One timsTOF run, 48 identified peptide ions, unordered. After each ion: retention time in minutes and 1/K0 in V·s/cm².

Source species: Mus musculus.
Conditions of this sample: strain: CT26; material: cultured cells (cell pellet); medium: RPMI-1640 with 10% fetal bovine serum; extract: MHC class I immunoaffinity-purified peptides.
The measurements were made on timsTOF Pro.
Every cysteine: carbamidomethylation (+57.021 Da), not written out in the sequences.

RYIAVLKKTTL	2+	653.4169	13.4	1.009
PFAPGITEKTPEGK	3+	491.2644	15.8	0.852
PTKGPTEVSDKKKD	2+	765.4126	9.4	1.055
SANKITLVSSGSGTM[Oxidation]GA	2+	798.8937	14.3	1.063
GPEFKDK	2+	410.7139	14.0	0.774
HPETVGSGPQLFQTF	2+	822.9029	23.8	1.078
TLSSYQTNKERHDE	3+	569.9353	3.4	0.841
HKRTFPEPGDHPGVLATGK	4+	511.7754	11.4	0.887
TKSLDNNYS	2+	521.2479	7.0	0.847
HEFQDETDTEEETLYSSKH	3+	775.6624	14.5	0.997
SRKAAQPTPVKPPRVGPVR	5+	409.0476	10.4	0.809
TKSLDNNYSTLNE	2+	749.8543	13.9	1.038
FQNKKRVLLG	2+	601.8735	13.4	0.953
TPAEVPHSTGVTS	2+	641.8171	12.4	0.971
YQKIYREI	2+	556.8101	10.3	0.917
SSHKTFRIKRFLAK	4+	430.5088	9.5	0.766
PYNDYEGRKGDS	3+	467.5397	9.5	0.793
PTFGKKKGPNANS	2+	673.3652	9.3	1.012
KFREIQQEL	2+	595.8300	13.6	0.930
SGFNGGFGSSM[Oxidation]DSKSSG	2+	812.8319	12.9	1.050
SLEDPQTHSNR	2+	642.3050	3.5	0.977
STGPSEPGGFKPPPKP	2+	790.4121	13.3	1.087
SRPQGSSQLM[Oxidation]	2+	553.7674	0.1	0.865
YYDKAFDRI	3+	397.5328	15.5	0.784
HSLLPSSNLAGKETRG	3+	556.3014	12.5	0.901
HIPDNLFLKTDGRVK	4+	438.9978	16.7	0.759
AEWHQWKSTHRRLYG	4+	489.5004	10.9	0.814
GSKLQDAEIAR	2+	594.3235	13.7	0.936
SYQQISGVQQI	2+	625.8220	19.5	0.933
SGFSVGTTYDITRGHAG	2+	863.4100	17.4	1.166
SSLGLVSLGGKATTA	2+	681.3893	20.0	0.984
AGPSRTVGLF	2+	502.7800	18.3	0.804
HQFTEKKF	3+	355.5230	0.4	0.719
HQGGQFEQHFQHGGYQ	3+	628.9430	11.2	0.916
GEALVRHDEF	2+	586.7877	20.5	0.920
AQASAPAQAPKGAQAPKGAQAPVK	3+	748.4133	10.6	1.051
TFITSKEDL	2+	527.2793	16.7	0.871
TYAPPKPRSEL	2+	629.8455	12.1	1.011
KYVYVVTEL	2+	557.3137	21.1	0.912
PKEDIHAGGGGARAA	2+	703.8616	9.3	0.998
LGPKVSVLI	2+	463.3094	22.1	0.842
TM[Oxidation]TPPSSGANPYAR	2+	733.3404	11.3	1.020
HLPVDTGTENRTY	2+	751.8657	13.1	1.031
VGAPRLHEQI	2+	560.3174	12.7	0.929
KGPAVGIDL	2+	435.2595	19.5	0.782
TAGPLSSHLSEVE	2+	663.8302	17.1	0.972
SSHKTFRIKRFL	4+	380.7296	11.0	0.719
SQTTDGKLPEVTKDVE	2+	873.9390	14.7	1.118